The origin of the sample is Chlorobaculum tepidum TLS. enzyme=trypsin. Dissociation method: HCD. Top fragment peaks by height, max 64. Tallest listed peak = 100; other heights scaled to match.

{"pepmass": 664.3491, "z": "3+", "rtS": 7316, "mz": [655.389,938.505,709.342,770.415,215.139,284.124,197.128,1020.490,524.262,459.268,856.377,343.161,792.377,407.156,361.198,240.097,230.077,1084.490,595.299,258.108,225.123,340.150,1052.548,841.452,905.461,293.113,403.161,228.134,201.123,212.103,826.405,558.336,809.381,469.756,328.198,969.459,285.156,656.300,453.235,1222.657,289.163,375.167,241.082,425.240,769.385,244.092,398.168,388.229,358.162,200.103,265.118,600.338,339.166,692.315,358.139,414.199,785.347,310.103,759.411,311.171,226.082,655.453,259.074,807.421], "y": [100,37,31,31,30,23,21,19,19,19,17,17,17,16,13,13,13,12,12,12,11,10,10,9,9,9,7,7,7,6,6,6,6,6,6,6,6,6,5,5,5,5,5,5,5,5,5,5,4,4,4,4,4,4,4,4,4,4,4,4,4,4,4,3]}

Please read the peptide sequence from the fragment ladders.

Precursor m/z 664.3491, charge 3+, neutral mass 1990.025 Da.

y series, read from the C-terminus, starting from water plus a proton (19.018):
y2 289.163: +270.145 = a mass that would fit N + R
y3 388.229: +99.066 = V
y4 459.268: +71.039 = A
y5 558.336: +99.068 = V
y6 655.389: +97.053 = P
y7 770.415: +115.026 = D
y8 841.452: +71.037 = A
y9 938.505: +97.053 = P
y10 1052.548: +114.043 = N
y12 1222.657: +170.109 = a mass that would fit A + V, or G + L/I
Going from the last y ion to the whole peptide (MH+): 768.38 = a gap that this step does not resolve

b-ion ladder, read starting at the N-terminus, from a single proton (1.007):
b2 230.077: +229.070 = a mass that would fit D + N
b3 343.161: +113.084 = L/I
b4 414.199: +71.038 = A
b6 656.300: +242.101 = a mass that would fit N + Q
b7 769.385: +113.085 = L/I
b8 826.405: +57.020 = G

Given the precursor mass, the b ion at 826.405 and the y ion at 1052.548 break bonds that are 113.09 apart: L/I

Sequence with mass gaps: <gap 229.070>LA<gap 242.101>LGLNPADPVAV<gap 270.145>. Each L may be isoleucine.

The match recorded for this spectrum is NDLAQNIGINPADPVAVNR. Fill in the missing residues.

- ND: calculated 229.070, observed 229.070
- QN: calculated 242.102, observed 242.101
- NR: calculated 270.144, observed 270.145
Peptide mass: 1990.023 Da (calculated).

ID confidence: 99%
Annotated peaks:
int(PV)	197.128
int(AQ)	200.103
int(NP)	212.103
int(NI)	228.134
b_2+	230.077
int(PAD)	284.124
int(NIG)	285.156
y_2+	289.163
y_6++	328.198
b_3+	343.161
y_3+	388.229
int(NPAD)	398.168
b_4+	414.199
y_4+	459.268
y_9++	469.756
y_5+	558.336
y_6+	655.389
b_6+	656.300
b_7+	769.385
y_7+	770.415
b_8-NH3+	809.381
b_8+	826.405
y_8+	841.452
y_9+	938.505
y_10+	1052.548
y_12+	1222.657
Further peaks fit a co-eluting peptide: ELDLM[Oxidation]NAYWR (2+, m/z 663.81): b_3+ 358.162, y_2+ 361.198, y_3+ 524.262, y_4+ 595.299, y_5+ 709.342, y_6+ 856.377, y_7+ 969.459, y_8+ 1084.490